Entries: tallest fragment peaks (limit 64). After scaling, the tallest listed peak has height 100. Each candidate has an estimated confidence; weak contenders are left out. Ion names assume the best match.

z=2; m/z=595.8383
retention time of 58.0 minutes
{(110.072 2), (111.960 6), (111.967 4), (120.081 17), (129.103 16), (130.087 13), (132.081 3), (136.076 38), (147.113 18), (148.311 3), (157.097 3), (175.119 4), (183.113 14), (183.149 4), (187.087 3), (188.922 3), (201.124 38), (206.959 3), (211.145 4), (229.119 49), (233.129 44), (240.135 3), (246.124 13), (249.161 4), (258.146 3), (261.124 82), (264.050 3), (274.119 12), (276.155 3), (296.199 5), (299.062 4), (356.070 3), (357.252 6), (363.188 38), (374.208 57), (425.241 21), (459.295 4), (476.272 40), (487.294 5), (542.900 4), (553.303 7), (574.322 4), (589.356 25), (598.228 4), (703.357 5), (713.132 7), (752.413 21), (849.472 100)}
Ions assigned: y7 at 849.472; internal-PY at 261.124; internal-IPY at 374.208; b2 at 229.119; internal-PY-CO at 233.129; y4 at 476.272; a2 at 201.124; imm(Y) at 136.076; y3 at 363.188; y5 at 589.356; y7++ at 425.241; y6 at 752.413; y1 at 147.113; y1-H2O at 129.103; y1-NH3 at 130.087; internal-IPYI at 487.294; internal-IP-CO at 183.149; internal-PYILS at 574.322; internal-IP at 211.145; y2-H2O at 258.146; y2 at 276.155
Best hit: LDIPYILSEK
Match confidence: very strong, 99%
Elemental formula: C56H91N11O17 | Precursor error: +2.2 ppm | Matched intensity: 81% | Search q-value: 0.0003 | Protein match: dTDP-4-dehydrorhamnose 3,5-epimerase (rfbC, S5ZJJ3) | Neutral mass: 1189.662 Da | Order not shown by the fragments: L1-D2

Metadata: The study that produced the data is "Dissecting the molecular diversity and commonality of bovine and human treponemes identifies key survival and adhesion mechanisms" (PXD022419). Sample conditions: organism: Treponema pedis; material: cell pellet. Enzyme used for proteolysis: trypsin. The mass spectrometer was Q Exactive.